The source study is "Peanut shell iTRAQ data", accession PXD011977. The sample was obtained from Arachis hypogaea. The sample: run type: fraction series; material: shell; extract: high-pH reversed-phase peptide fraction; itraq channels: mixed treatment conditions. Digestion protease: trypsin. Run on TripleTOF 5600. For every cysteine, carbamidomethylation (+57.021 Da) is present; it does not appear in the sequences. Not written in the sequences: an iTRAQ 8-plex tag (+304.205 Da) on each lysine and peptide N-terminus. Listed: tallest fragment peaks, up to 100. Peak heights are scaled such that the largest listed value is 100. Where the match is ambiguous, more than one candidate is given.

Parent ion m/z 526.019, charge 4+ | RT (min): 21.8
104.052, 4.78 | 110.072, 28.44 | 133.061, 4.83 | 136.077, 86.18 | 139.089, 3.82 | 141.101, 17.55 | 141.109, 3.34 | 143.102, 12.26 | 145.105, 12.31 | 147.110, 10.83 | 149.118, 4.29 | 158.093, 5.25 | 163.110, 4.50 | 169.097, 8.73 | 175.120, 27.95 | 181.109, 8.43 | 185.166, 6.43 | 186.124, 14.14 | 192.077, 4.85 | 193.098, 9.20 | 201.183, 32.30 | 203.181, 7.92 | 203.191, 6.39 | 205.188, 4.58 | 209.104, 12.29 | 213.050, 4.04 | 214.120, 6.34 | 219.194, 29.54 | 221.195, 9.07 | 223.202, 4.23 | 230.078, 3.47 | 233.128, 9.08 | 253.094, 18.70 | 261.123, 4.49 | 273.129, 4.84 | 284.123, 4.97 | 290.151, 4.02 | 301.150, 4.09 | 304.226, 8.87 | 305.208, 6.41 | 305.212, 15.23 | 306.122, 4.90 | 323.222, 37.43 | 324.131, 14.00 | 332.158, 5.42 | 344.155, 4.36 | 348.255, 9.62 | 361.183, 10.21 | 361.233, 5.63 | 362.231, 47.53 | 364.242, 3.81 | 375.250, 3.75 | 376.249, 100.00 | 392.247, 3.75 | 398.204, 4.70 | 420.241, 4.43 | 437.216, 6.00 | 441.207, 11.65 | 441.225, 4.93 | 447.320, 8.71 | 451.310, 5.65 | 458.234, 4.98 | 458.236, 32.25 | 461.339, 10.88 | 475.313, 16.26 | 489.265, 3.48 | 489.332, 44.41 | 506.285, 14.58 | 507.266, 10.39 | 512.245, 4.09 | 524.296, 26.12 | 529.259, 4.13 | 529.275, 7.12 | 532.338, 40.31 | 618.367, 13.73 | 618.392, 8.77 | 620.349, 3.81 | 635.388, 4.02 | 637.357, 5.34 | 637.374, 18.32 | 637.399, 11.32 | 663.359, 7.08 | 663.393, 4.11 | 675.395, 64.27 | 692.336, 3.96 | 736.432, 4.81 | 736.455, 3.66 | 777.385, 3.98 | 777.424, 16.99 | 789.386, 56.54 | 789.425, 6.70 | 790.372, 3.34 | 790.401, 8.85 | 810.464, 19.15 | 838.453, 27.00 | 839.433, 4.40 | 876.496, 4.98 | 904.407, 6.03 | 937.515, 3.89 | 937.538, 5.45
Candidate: GLGMNVIAHDPYAPADR
Probability: 99%
Modified residues: only the fixed ones | Formula: C85[13C]7H145N26[15N]O27S | Calculated monoisotopic mass: 2100.0729 Da | Bond coverage: 14 of 16
Annotated peaks:
imm(M): 104.052
imm(H): 110.072
imm(Y): 136.077
y1-NH3: 158.093
y1: 175.120
internal PAD: 284.123
y2: 290.151
tag ion: 305.212
internal AHD: 324.131
internal PYA: 332.158
y3-NH3: 344.155
y3: 361.183
b1: 362.231
internal IAHD: 437.216
y4-NH3: 441.207
a2: 447.320
y4: 458.236
b2: 475.313
y5-NH3: 512.245
y5: 529.275
b3: 532.338
a4: 635.388
b4: 663.393
y6: 692.336
b5: 777.424
y7: 789.386
b6: 876.496
y8: 904.407